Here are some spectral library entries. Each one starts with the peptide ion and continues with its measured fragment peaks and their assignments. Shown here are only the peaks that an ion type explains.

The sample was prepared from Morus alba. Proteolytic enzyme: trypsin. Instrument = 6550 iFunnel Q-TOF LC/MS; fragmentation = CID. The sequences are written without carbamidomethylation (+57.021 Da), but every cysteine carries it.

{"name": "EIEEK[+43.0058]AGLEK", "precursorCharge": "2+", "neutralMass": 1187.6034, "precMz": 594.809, "Mz": [84.080,86.095,102.055,129.101,147.114,215.138,225.123,243.130,258.146,276.153,354.163,446.262,465.239,473.741,483.200,517.305,585.804,671.370,688.403,725.346,743.358,817.441,929.449,946.474,1024.489], "abundance": [425,418,368,203,487,1000,365,923,136,672,442,811,313,473,391,909,714,277,452,136,250,340,260,480,162], "label": ["immonium K-NH3","immonium L/I","a1","y1-H2O","y1","a2","b2-H2O","b2","y2-H2O","y2","b3-H2O","y4","y8-NH3++","y8++","b4-H2O","y5","precursor-H2O++","y6-NH3","y6","b6-H2O","b6","y7","y8-NH3","y8","b9-H2O"]}
P(correct): 90%

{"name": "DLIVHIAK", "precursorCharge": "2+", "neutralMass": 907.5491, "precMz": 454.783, "Mz": [86.095,129.101,130.086,147.112,201.122,229.117,237.134,314.206,322.184,331.231,342.202,350.219,397.269,445.774,446.263,468.298,567.364,578.335,680.443,691.406], "abundance": [1000,189,110,311,939,676,168,91,172,84,464,586,440,323,133,94,569,63,625,73], "label": ["immonium L/I","y1-H2O","y1-NH3","y1","a2","b2","int. VH","a3","int. HIA","y3","b3","int. IVH","y7++","precursor-H2O++","precursor-NH3++","y4","y5","b5","y6","b6"]}
P(correct): 99%